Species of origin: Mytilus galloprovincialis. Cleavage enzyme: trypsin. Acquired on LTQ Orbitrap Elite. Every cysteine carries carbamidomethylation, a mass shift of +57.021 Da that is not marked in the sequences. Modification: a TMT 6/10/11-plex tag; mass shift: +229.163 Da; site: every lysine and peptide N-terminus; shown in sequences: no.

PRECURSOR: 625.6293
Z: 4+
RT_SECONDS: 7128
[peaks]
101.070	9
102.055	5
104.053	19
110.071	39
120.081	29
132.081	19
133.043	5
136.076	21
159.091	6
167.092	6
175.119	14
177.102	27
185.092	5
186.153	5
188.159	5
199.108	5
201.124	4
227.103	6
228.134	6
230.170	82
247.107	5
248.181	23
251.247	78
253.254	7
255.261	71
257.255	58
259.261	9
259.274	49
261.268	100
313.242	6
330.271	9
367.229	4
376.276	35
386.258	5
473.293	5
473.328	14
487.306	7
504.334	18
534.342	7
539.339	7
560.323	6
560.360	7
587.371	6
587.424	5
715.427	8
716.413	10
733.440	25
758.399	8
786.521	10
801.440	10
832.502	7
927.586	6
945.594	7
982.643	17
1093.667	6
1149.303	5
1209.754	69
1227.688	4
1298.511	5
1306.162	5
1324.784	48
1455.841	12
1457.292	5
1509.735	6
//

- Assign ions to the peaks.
  immonium Q (101.070), immonium E (102.055), immonium M (104.053), tag ion (230.170), y4(2+) (367.229), y1 (376.276), y6(2+) (473.293), y2-NH3 (487.306), y2 (504.334), y3-H2O (587.371), b1 (587.424), y4-H2O (715.427), y4-NH3 (716.413), y4 (733.440), b3 (786.521), y5 (832.502), y6-H2O (927.586), y6 (945.594), b5 (982.643), b8 (1324.784), b9 (1455.841)

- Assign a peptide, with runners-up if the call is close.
  1. KAQPVVENMVIVQTQK (confidence 99%)

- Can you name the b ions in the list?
  b1, b3, b5, b8 and b9.

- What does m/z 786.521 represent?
  Peak m/z 786.521 -> b3: the first 3 residues (KAQ), charge 1+.